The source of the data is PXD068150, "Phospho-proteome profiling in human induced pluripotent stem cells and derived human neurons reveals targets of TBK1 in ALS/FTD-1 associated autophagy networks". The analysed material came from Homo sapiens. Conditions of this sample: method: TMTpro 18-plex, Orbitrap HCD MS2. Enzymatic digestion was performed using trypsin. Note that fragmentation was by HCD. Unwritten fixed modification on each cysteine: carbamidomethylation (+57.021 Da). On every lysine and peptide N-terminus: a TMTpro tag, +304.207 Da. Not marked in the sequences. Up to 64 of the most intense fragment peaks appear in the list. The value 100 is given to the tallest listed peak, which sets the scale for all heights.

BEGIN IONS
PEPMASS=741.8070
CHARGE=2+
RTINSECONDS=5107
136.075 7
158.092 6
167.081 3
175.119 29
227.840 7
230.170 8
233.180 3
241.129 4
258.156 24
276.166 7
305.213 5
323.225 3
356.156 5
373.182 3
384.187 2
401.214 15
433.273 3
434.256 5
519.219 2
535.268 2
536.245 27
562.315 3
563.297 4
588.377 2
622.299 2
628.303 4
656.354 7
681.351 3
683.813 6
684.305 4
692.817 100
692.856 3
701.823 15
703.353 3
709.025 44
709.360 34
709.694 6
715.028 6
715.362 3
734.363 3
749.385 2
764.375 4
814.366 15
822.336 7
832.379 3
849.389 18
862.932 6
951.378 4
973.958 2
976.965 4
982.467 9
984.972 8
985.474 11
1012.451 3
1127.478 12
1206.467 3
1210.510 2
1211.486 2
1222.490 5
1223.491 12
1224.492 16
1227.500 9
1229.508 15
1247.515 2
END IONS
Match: EEGNDYDT[+79.9663]R
Confidence in the match: 0.99
Could also be: none
Theoretical neutral mass: 1481.5996 Da | Intensity explained: 43% | Backbone bonds with an ion: 7 of 8 | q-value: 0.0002 | Taxon: Homo sapiens | Neutral mass: 1481.599 Da
Matched peaks: 136.075 -> imm(Y); 158.092 -> y1-NH3; 175.119 -> y1; 258.156 -> y2-H3PO4; 305.213 -> tag ion; 373.182 -> y3-H3PO4; 434.256 -> b1; 536.245 -> y4-H3PO4; 563.297 -> b2; 692.817 -> parent-H3PO4++; 734.363 -> b4; 822.336 -> y7-H3PO4; 849.389 -> b5; 951.378 -> y8-H3PO4; 1012.451 -> b6; 1127.478 -> b7; 1210.510 -> b8-H3PO4